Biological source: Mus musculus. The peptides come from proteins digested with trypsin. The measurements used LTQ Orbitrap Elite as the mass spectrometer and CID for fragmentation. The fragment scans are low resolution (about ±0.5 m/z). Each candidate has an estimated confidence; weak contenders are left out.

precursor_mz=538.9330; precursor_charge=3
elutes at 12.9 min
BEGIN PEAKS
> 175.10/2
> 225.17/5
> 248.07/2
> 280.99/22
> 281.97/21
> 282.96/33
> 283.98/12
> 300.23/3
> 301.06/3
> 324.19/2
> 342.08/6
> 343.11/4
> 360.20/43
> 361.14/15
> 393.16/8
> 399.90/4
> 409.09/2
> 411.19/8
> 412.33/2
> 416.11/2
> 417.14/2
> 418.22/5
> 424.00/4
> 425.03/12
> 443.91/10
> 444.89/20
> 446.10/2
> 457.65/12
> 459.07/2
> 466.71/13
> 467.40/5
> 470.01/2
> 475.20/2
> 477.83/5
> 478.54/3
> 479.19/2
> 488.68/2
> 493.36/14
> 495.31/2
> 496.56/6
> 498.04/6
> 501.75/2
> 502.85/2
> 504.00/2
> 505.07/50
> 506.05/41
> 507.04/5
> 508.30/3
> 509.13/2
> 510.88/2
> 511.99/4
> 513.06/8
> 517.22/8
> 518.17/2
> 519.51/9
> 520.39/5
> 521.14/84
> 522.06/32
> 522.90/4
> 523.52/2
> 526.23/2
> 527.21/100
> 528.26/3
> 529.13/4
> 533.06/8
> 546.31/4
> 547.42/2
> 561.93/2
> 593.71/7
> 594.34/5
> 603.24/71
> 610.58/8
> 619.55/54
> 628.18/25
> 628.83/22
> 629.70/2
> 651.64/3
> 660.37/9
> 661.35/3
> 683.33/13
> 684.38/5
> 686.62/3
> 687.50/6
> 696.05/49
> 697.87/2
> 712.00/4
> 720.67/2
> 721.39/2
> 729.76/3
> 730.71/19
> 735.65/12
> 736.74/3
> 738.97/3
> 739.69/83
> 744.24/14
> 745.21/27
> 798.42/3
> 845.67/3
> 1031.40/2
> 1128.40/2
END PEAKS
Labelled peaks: 739.69 -> y13++ | 603.24 -> y10++ | 619.55 -> b11-H2O++ | 696.05 -> y12++ | 360.20 -> y3 | 628.18 -> b11++ | 730.71 -> y13-H2O++ or y13-NH3++ | 361.14 -> y3 M+1 | 493.36 -> y13+++ | 466.71 -> b8++ | 683.33 -> y6 | 457.65 -> b8-H2O++ | 660.37 -> y11++ | 533.06 -> precursor-H2O+++ | 411.19 -> b4 | 393.16 -> b4-H2O | 225.17 -> b2 | 477.83 -> y8++ | 684.38 -> y6 M+1 | 399.90 -> y7++ | 798.42 -> y7 | 175.10 -> y1 | 412.33 -> b4 M+1
Best hit: HSADLHRDHADKGR, 0.99
Modified residues: none; Formula: C65H103N27O22; Calculated monoisotopic mass: 1613.7771 Da; Mass error: +0.0 ppm; Matched intensity: 39%; Source protein: Oxidoreductase NAD-binding domain-containing protein 1 (Oxnad1, Q8VE38); Species: Mus musculus; Observed mass: 1613.777 Da; Residues whose order the peaks leave open: L5-H6, H9-D11, K12-G13